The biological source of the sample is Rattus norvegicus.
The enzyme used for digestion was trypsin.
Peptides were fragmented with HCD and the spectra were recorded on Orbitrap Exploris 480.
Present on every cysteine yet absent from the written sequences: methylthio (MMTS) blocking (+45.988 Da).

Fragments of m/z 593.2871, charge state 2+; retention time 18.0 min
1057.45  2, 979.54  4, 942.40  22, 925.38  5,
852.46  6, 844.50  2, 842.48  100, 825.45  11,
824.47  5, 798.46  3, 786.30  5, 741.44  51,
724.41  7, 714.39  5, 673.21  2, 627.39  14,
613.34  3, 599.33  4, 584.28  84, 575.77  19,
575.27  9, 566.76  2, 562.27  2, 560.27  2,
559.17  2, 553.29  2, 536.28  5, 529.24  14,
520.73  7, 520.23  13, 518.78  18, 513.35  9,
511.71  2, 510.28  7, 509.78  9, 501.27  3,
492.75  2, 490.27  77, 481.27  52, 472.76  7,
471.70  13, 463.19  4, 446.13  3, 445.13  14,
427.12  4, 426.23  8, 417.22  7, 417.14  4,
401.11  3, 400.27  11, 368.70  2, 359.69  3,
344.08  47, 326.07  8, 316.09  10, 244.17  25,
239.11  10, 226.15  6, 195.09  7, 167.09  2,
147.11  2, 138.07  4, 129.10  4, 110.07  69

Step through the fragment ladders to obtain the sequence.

At charge 2+, a precursor m/z of 593.2871 gives a neutral mass of 1184.560 Da.

y series, C-terminal residue first, counted from water plus a proton (19.018):
y1 147.11: +128.09 = K
y2 244.17: +97.06 = P
y3 400.27: +156.10 = R
y4 513.35: +113.08 = L/I
y5 627.39: +114.04 = N
y6 741.44: +114.05 = N
y7 842.48: +101.04 = T
y8 979.54: +137.06 = H
Last y ion to whole peptide (MH+): 206.03 = possibly C(+45.99) + G

b series read N-terminus first; origin at a proton (1.007):
b ion 344.08: +343.07 = unidentified residues
b ion 445.13: +101.05 = T
b ion 559.17: +114.04 = N
b ion 673.21: +114.04 = N
b ion 786.30: +113.09 = L/I
b ion 942.40: +156.10 = R
The last b ion falls 225.16 short of MH+ minus water, which corresponds to possibly K + P

These singly charged ions give only part of the sequence: [gap 206.03]HTNNLRPK. Mass does not tell L from I, so L stands for either.

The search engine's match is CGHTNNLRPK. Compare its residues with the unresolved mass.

206.03 Da is C(+45.99)G, whose residues add up to 206.018.
Whole peptide: calculated 1184.554 Da, measured 1184.560.

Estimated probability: 99%
Assigned peaks: 842.48 (y(7)); 584.28 (p-H2O²⁺); 490.27 (y(8)²⁺); 110.07 (imm H); 481.27 (y(8)-H2O²⁺); 741.44 (y(6)); 344.08 (b(3)); 244.17 (y(2)); 942.40 (b(8)); 518.78 (y(9)²⁺); 445.13 (b(4)); 627.39 (y(5)); 520.23 (b(9)²⁺); 471.70 (b(8)²⁺); 400.27 (y(3)); 825.45 (y(7)-NH3); 239.11 (int. HT); 316.09 (a(3)); 513.35 (y(4)); 509.78 (y(9)-H2O²⁺); 326.07 (b(3)-H2O); 510.28 (y(9)-NH3²⁺); 195.09 (int. GH); 724.41 (y(6)-NH3); 226.15 (y(2)-H2O); 925.38 (b(8)-NH3); 824.47 (y(7)-H2O); 786.30 (b(7)); 979.54 (y(8)); 129.10 (y(1)-H2O); 463.19 (b(8)-NH3²⁺); 427.12 (b(4)-H2O); 673.21 (b(6)); 147.11 (y(1)); 559.17 (b(5)); 167.09 (int. GH-CO); 511.71 (b(9)-NH3²⁺)